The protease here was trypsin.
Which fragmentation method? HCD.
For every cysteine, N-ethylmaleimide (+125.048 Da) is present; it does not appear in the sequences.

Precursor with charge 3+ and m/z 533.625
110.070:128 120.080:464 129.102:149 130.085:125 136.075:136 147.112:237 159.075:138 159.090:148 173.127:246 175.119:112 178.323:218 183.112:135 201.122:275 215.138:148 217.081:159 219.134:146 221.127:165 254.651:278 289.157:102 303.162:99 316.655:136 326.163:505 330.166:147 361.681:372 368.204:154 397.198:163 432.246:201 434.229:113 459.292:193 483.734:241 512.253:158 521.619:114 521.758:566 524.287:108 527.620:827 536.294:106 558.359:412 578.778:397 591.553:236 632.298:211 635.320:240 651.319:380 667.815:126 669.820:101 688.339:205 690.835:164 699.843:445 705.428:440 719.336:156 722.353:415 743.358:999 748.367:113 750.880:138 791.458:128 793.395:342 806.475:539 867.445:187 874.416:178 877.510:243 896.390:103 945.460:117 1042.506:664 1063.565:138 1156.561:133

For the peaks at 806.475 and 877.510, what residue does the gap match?
The step is 71.035; alanine (A) has residue mass 71.037 and matches it.

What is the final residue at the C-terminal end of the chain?
K (lysine).

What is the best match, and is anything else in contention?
{"PRNPADAATFVQLAK": "99%"}

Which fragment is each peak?
147.112 [y1], 459.292 [y4], 558.359 [y5], 705.428 [y6], 806.475 [y7], 877.510 [y8], 1063.565 [y10], 368.204 [b3], 536.294 [b5], 651.319 [b6], 326.163 [b6²⁺], 722.353 [b7], 361.681 [b7²⁺], 793.395 [b8], 397.198 [b8²⁺], 129.102 [y1-H2O], 130.085 [y1-NH3], 201.122 [y2-NH3], 512.253 [b10-H2O²⁺], 527.620 [parent-H2O³⁺], 120.080 [immonium F]

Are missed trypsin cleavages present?
1 missed: after R2.

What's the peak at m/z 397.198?
mz=397.198; ion=b8²⁺; description=the first 8 residues (PRNPADAA), charge 2+

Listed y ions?
y1, y4, y5, y6, y7, y8 and y10.

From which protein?
Ubiquitin-activating enzyme E1 1 (Rt10032_c19g6147, A0A511KP31, Rhodotorula toruloides), residues 315 to 329; number of other genes with the same peptide: 2.